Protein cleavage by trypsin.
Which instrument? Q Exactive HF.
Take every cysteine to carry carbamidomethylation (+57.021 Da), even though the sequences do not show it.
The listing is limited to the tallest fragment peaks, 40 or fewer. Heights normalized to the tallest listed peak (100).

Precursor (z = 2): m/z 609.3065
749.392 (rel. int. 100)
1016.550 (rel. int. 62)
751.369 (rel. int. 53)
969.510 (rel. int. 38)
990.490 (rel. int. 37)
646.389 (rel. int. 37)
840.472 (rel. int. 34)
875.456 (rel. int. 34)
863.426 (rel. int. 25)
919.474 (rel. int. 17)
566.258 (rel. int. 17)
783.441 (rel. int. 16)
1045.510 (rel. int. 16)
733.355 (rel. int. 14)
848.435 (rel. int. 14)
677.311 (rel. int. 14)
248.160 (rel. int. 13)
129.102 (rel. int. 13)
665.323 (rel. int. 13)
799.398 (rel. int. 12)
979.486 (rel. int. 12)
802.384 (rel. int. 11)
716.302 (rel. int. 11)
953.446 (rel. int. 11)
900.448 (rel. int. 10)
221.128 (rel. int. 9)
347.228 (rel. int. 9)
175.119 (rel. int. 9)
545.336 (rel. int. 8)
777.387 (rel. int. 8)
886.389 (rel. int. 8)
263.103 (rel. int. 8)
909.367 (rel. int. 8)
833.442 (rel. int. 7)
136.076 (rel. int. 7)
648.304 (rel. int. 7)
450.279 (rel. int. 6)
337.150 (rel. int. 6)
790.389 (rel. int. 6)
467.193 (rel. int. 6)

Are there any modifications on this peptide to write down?
No, nothing to report.

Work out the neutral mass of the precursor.
Take the m/z, subtract 1.00728, multiply what remains by 2, and you get 1216.598 Da.

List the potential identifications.
1) TFEGHTASVLR, probability 0.90

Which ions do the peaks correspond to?
y(1) 175.12; a(2) 221.13; b(6)++ 337.15; y(5) 545.34; y(6) 646.39; y(7) 783.44; y(8) 840.47; y(9) 969.51

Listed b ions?
b6.

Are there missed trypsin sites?
It has none.